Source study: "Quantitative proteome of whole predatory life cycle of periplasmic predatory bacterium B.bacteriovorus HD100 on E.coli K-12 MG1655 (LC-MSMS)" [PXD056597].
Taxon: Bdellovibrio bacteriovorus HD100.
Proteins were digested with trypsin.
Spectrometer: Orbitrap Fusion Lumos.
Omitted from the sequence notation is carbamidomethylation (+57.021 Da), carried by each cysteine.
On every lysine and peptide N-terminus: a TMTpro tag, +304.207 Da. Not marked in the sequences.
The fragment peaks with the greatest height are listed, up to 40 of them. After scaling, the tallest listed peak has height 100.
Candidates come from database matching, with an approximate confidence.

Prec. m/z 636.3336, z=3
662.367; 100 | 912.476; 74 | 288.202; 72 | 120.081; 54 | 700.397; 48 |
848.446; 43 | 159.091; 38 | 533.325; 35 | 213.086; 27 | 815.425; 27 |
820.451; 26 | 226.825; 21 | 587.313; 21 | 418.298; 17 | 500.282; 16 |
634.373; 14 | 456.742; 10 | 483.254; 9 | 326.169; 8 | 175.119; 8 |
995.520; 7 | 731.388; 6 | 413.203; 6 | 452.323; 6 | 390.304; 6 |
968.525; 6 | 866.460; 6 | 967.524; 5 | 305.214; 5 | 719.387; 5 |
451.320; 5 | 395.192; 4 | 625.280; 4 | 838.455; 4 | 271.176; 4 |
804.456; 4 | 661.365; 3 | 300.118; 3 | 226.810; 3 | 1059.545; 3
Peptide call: IDEWFPDLSPDLR (high)
Mods: only the fixed ones
Calculated monoisotopic mass: 1905.9797 Da
Precursor error: -0.4 ppm
Explained intensity: 91%
Source protein: Ribosomal RNA small subunit methyltransferase G 3 (rsmG3, Q6MGL7)
Position in protein: 16-28
Organism: Bdellovibrio bacteriovorus
Observed mass: 1905.979 Da
Peak identities:
120.081	imm(F)
159.091	imm(W)
175.119	y1
213.086	int. PD
271.176	y2-NH3
288.202	y2
300.118	int. SPD
305.214	tag ion
326.169	int. PDL
390.304	a1
413.203	int. PDLS
418.298	b1
456.742	y8++
483.254	y4-NH3
500.282	y4
533.325	b2
587.313	y5
625.280	int. PDLSPD
634.373	a3
662.367	b3
700.397	y6
815.425	y7
820.451	a4
848.446	b4
912.476	y8
967.524	a5
968.525	a5 M+1
995.520	b5
1059.545	y9